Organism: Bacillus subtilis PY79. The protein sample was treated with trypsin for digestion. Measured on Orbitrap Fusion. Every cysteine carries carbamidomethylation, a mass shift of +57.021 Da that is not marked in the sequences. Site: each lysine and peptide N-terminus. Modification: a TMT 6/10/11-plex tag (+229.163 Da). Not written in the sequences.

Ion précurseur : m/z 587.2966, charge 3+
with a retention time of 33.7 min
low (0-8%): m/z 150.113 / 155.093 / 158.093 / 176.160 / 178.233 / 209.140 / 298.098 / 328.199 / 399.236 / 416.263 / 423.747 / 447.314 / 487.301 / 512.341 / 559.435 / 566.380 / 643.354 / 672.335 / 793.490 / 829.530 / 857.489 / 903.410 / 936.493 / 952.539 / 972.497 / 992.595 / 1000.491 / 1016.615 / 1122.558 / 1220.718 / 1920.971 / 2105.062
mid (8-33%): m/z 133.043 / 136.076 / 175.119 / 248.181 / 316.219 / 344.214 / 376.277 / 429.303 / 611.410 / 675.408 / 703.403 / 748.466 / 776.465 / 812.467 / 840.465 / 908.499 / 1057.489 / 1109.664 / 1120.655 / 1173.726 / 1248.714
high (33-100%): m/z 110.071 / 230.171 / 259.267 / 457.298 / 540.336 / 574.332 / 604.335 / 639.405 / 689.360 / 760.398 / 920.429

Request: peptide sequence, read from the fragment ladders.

The precursor, m/z 587.2966 with charge state 3+, has neutral mass 1758.868 Da.

y ladder from the C-terminus, baseline water + proton = 19.018:
y1 175.119: +156.101 = R
y? 416.263: +241.144 = a gap that could be L/I + Q
y? 487.301: +71.038 = A
y? 574.332: +87.031 = S
y? 689.360: +115.028 = maybe D
y? 760.398: +71.038 = A
y? 920.429: +160.031 = C(+57.02)
y? 1057.489: +137.060 = H
Intact peptide (MH+) less the final y ion: 702.39 = an unread stretch

b series, N-terminal residue first, counted from a proton (1.007):
b1 344.214: +343.207 = N with the terminal +229.16
b2 457.298: +113.084 = L/I
b3 604.335: +147.037 = M(+15.99)
b4 703.403: +99.068 = V
b5 840.465: +137.062 = H
b6 1000.491: +160.026 = C(+57.02)

Result: NLM(ox)VHCA[gap 115.028]SA[gap 241.144]R, incomplete where a mass is shown. Any L could be I.

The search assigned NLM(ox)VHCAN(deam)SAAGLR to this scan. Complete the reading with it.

Gap 115.028 -> N(deam) (115.027)
Gap 241.144 -> AGL (241.143)
The peptide's calculated mass is 1758.871 Da.

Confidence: confident
Peaks accounted for: 110.071 (immonium H) | 133.043 (immonium C(cam)) | 158.093 (y1-NH3) | 175.119 (y1) | 230.171 (whole tag) | 298.098 (int HC) | 316.219 (a1) | 328.199 (y3-NH3) | 344.214 (b1) | 399.236 (y4-NH3) | 416.263 (y4) | 429.303 (a2) | 457.298 (b2) | 487.301 (y5) | 540.336 (b3-CH4SO) | 574.332 (y6) | 604.335 (b3) | 639.405 (b4-CH4SO) | 672.335 (y7-NH3) | 675.408 (a4) | 689.360 (y7) | 703.403 (b4) | 760.398 (y8) | 776.465 (b5-CH4SO) | 812.467 (a5) | 840.465 (b5) | 903.410 (y9-NH3) | 920.429 (y9) | 936.493 (b6-CH4SO) | 972.497 (a6) | 1000.491 (b6) | 1057.489 (y10) | 1122.558 (b8-CH4SO)